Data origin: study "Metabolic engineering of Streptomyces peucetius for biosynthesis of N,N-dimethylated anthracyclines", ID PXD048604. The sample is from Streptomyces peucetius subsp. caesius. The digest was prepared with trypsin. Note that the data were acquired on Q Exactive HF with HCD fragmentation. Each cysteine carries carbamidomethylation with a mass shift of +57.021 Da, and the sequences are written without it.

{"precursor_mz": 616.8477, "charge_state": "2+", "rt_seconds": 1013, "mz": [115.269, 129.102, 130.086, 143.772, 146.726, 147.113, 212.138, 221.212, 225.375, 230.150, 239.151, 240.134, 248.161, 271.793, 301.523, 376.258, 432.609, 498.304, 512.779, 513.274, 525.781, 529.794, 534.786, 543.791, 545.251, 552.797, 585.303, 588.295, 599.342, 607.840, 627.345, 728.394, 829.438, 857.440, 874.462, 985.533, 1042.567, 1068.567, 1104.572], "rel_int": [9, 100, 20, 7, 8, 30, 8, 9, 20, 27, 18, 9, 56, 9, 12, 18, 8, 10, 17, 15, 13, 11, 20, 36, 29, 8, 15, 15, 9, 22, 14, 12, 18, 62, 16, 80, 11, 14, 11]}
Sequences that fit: {"VRIEETEKTK": "99%"}
PTMs: none
Molecular formula: C52H93N15O19
Precursor mass error: +2.9 ppm
Observed mass: 1231.681 Da
Fragment ions: 129.102 = y_1-H2O, 130.086 = y_1-NH3, 147.113 = y_1, 230.150 = y_2-H2O, 239.151 = b_2-NH3, 248.161 = y_2, 376.258 = y_3, 498.304 = b_4, 534.786 = b_9-H2O++, 543.791 = b_9++, 607.840 = prec-H2O++, 627.345 = b_5, 728.394 = b_6, 829.438 = a_7, 857.440 = b_7, 985.533 = b_8, 1068.567 = b_9-H2O